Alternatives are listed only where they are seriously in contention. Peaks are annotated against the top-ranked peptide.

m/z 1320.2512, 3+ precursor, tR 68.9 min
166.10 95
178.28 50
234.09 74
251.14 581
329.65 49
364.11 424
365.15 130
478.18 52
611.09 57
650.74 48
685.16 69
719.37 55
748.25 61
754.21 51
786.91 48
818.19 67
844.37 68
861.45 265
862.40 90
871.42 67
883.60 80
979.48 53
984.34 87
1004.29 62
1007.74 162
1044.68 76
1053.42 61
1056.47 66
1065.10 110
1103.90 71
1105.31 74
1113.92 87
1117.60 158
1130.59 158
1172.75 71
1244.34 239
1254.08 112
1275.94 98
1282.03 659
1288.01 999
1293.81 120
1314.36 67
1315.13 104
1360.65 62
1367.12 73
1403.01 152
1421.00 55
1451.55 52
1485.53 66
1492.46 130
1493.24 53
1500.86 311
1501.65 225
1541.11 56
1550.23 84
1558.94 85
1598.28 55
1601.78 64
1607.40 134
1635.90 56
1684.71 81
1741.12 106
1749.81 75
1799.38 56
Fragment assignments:
y6: 685.16
y7: 871.42
y10: 1244.34
y17^2+: 1056.47
y27^2+: 1607.40
y29^2+: 1684.71
y30^2+: 1741.12
b2: 251.14
b3: 364.11
b4: 478.18
b8: 861.45
b15^2+: 818.19
b20^2+: 1117.60
y17-98^2+: 1007.74
y22-98^2+: 1293.81
y24-98^2+: 1403.01
y27-18^2+: 1598.28
b8-17: 844.37
b18-18^2+: 979.48
b21-18^2+: 1172.75
b25-98^2+: 1367.12
y18^2+ or y19-98^2+: 1113.92
y25-18^2+ or y25-17^2+: 1492.46
y26-98^2+ or y25^2+: 1500.86
p-98^3+: 1288.01
p-18^3+: 1314.36
b3 isotope: 365.15
b8 isotope: 862.40
Best candidate: IHINNGPDPVFATEEVNKEEQEGS(+79.97)DEEWEQVGPR
Confidence: 90%
Chemical formula: C166H249N46O65P
Calculated monoisotopic mass: 3957.7330 Da
Precursor mass error: -0.3 ppm
Bond coverage: 12 of 33
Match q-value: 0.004
Observed mass: 3957.732 Da
Order not fixed by the main ion series: I1-H2, G6-P7, P9-E15, V16-N17, K18-E20, Q21-S24, D25-E27, E29-R34

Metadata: Taxon: Xenopus laevis. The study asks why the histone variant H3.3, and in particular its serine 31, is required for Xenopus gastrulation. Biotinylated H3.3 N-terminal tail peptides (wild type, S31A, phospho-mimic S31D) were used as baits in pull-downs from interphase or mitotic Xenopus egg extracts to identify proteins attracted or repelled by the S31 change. Recorded for this sample: material: egg extract; extract: biotinylated H3.3 N-terminal tail peptide pull-down, streptavidin beads. The digestion used trypsin. Instrument: Orbitrap Fusion, HCD. The fragment scans are low resolution (about ±0.5 m/z).